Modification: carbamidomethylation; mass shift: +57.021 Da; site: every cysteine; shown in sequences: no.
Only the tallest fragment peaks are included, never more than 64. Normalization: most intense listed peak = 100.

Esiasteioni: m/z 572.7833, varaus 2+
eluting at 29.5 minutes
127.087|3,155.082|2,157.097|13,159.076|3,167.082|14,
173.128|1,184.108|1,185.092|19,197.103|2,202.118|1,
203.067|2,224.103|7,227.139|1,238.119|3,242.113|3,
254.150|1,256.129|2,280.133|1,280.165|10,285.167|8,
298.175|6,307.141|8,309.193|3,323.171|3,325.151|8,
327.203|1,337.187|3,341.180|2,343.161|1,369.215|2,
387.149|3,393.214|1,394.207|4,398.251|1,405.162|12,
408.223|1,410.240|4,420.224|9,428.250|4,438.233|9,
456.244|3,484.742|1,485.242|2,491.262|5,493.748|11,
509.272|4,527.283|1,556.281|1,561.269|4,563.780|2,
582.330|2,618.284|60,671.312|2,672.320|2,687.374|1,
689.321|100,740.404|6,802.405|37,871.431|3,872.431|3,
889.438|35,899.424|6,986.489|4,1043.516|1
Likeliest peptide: TGPSLAGRPSSD
Confidence: confident
Elemental formula: C46H77N15O19; Source protein: Ras association domain-containing protein 7 (RASSF7, Q02833); Location: 87-98; Species: Homo sapiens; Measured neutral mass: 1143.552 Da
Peak assignments:
- 127.09: int GP-CO
- 155.08: int GP
- 157.10: int PS-CO
- 159.08: b2
- 167.08: int PS-H2O
- 185.09: int PS
- 203.07: y2-H2O
- 224.10: int GPS-H2O
- 238.12: b3-H2O
- 242.11: int GPS
- 256.13: b3
- 280.17: int PSL-H2O
- 285.17: int AGR
- 298.18: int PSL
- 325.15: b4-H2O
- 343.16: b4
- 369.22: int PSLA
- 387.15: y4-H2O
- 398.25: int LAGR
- 405.16: y4
- 428.25: a5
- 438.23: b5-H2O
- 456.24: b5
- 484.74: y10-H2O++
- 493.75: y10++
- 509.27: b6-H2O
- 527.28: b6
- 563.78: prec-H2O++
- 618.28: y6
- 671.31: y7-H2O
- 689.32: y7
- 740.40: b8
- 802.41: y8
- 871.43: y9-H2O
- 872.43: y9-H2O isotope
- 889.44: y9
- 986.49: y10
- 1043.52: y11

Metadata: The biological material was derived from Homo sapiens. Fragmentation method: HCD.